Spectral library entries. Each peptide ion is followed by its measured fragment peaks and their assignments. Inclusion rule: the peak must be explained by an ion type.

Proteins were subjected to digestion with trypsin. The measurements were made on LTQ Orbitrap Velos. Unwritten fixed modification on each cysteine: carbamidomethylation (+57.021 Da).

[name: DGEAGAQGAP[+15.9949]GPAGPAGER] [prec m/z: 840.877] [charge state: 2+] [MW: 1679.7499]
#m/z, int, label
171.076, 5, internal P[+15.9949]G
173.054, 2, b2
175.118, 5, y1
187.071, 3, internal GE
200.102, 3, internal AQ
257.123, 5, internal GAQ
258.107, 6, internal GEA
284.085, 2, b3-H2O
302.096, 10, b3
314.146, 2, internal GAQG
315.128, 4, internal GEAG
328.157, 3, internal AGAQ
361.181, 4, y3
373.132, 3, b4
396.184, 2, internal P[+15.9949]GPAG
412.143, 4, b5-H2O
430.154, 4, b5
462.728, 5, y10 2+
483.181, 5, b6-H2O
501.194, 6, b6
529.270, 3, y5
586.292, 8, y6
611.237, 3, b7-H2O
629.249, 3, b7
668.257, 2, b8-H2O
686.274, 4, b8
739.295, 4, b9-H2O
754.381, 7, y8
757.314, 4, b9
811.403, 5, y9
907.421, 5, y10-NH3
924.448, 100, y10
995.489, 10, y11
1052.507, 37, y12
1163.536, 6, y13-NH3
1180.562, 14, y13
1251.611, 4, y14
1308.623, 7, y15
1379.651, 2, y16
END
Match confidence: 90%